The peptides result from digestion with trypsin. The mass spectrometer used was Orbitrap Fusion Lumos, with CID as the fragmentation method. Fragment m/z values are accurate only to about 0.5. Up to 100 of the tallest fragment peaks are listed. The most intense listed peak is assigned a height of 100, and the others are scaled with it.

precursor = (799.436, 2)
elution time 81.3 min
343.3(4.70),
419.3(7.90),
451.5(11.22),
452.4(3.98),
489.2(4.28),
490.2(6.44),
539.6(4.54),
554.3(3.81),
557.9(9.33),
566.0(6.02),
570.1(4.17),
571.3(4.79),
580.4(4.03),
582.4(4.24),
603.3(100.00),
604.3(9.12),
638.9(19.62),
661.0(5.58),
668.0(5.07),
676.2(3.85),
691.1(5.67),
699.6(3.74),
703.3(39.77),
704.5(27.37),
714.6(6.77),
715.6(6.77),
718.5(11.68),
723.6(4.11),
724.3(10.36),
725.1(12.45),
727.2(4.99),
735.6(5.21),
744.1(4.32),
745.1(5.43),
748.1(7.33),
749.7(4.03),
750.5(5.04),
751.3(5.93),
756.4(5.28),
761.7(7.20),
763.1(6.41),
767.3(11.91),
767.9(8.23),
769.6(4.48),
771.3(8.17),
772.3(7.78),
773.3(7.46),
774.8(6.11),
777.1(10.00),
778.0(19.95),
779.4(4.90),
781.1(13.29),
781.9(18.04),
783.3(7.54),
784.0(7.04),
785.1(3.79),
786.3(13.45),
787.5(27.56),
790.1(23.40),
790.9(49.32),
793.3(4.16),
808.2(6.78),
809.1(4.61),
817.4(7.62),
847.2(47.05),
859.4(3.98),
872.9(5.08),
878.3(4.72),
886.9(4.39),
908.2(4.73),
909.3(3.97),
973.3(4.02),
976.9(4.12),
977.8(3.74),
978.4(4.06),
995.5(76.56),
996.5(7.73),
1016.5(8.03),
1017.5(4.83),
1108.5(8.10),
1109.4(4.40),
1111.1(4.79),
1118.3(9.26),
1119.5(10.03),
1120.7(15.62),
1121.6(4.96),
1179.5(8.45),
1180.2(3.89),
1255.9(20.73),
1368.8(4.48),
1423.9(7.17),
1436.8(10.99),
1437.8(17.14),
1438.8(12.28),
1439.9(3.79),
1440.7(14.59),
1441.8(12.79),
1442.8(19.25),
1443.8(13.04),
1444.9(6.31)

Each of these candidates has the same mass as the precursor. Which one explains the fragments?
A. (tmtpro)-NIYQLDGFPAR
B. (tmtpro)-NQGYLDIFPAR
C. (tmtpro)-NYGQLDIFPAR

C = (tmtpro)-NYGQLDIFPAR. A count of matched b and y ions gives 8 for A, 12 for B and 14 for C.

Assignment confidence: almost certain
Interpreted peaks: y(5) at 603.3, b(6) at 995.5, b(4) at 767.3, y(6) at 718.5, y(5) M+1 at 604.3, y(10) at 1179.5, b(7) at 1108.5, y(9) at 1016.5, b(1) at 419.3, b(6) M+1 at 996.5, b(10) at 1423.9, y(4) at 490.2, y(9) M+1 at 1017.5, y(3) at 343.3, b(7) M+1 at 1109.4, b(2) at 582.4, b(6)-17 at 978.4, a(2) at 554.3